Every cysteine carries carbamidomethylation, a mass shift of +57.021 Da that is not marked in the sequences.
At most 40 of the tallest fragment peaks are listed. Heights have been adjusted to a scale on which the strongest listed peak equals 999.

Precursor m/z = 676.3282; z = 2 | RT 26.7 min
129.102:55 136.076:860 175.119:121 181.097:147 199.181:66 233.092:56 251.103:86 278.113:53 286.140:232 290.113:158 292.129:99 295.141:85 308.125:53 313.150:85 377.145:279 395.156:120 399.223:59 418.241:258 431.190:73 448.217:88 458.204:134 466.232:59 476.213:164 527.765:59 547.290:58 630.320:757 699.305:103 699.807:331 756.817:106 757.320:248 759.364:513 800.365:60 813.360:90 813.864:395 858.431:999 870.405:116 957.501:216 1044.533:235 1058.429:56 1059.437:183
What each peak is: y1+ = 175.119; y4+ = 418.241; y6+ = 630.320; y7+ = 759.364; y8+ = 858.431; y9+ = 957.501; y10+ = 1044.533; b3+ = 308.125; b4+ = 395.156; b3-H2O+ = 290.113; b4-H2O+ = 377.145; b5-H2O+ = 476.213; int SY-H2O = 233.092; int SY = 251.103; imm Y = 136.076
Sequences that fit:
1. GSYSVVEPDGSVR, 99%
Modified residues: none | Elemental formula: C57H90N16O22 | Matched intensity: 62% | Bond coverage: 7 of 12 | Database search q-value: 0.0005 | Residues whose order the peaks leave open: G1-Y3, P8-D9, G10-V12

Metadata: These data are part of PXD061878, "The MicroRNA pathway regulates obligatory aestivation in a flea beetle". Biological source: Psylliodes chrysocephalus. The sample was digested using trypsin. Fragment spectra were generated by HCD and measured on Q Exactive.